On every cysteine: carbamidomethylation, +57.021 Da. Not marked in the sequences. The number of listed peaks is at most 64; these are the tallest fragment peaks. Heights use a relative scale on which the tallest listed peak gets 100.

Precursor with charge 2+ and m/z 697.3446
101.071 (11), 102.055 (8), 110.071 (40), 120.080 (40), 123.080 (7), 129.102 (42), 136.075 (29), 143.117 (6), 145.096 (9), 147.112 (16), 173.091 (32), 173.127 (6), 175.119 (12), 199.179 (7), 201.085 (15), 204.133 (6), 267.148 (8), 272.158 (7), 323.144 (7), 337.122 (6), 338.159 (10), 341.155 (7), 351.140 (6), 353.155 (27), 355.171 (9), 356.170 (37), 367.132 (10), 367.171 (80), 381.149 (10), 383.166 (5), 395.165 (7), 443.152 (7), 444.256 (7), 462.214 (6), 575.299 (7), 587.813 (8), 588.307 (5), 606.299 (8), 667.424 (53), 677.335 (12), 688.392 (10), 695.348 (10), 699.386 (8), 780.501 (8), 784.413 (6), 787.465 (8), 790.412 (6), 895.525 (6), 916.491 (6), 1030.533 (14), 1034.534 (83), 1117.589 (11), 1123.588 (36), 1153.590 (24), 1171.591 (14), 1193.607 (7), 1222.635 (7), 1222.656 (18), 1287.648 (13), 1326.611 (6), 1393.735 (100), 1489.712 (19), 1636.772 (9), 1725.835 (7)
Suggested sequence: AEYNEVLLEEGK
ID confidence: high
Molecular formula: C61H96N14O23
Monoisotopic mass: 1392.6773 Da
Precursor error: -1.9 ppm
Share of listed intensity explained: 18%
Bond coverage: 7 of 11
Protein match: Receptor-interacting serine/threonine-protein kinase 1 (Ripk1, Q60855)
Protein positions: 54-65
Protein's organism: Mus musculus
Marked peaks:
147.112: y1
204.133: y2
462.214: y4
575.299: y5
916.491: y8
1030.533: y9
1193.607: y10
201.085: b2
129.102: y1-H2O
173.091: a2
102.055: imm E
136.075: imm Y

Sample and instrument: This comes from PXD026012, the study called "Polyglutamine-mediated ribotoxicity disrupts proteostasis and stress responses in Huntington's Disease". Species in the dataset: Homo sapiens and Mus musculus. Sample details: method: HCD, Orbitrap MS/MS peak list (MaxQuant). The peptides result from digestion with trypsin. Fragment peaks have been charge-reduced to 1+ wherever their charge could be determined.